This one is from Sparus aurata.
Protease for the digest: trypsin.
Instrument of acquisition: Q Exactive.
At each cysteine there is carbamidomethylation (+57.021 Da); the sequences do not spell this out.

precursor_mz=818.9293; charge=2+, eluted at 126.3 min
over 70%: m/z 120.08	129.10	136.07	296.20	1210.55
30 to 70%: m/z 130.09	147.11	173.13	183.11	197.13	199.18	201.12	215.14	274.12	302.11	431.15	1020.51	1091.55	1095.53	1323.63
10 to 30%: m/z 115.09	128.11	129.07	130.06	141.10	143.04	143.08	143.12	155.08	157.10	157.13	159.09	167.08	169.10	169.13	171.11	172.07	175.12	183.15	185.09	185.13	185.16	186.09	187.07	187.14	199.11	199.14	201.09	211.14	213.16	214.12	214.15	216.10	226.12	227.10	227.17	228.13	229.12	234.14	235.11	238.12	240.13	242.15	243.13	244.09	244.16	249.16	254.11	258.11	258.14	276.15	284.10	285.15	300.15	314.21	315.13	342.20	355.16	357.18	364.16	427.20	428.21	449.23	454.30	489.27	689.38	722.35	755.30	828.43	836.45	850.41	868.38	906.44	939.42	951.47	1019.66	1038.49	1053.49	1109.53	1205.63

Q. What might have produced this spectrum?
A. VTLLDGSDFSLNVEK
How sure: 0.90

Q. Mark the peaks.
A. 120.08 Imm-F, 129.10 y1-H2O, 130.09 y1-NH3, 147.11 y1, 173.13 a2, 183.11 b2-H2O, 201.12 b2, 258.14 y2-H2O, 276.15 y2, 296.20 b3-H2O, 314.21 b3, 342.20 int(LLD), 489.27 y4, 689.38 y6, 836.45 y7, 951.47 y8, 1095.53 y10, 1210.55 y11, 1323.63 y12

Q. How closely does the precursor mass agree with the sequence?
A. Since the calculated m/z is 818.9251, the error works out to +5.2 ppm.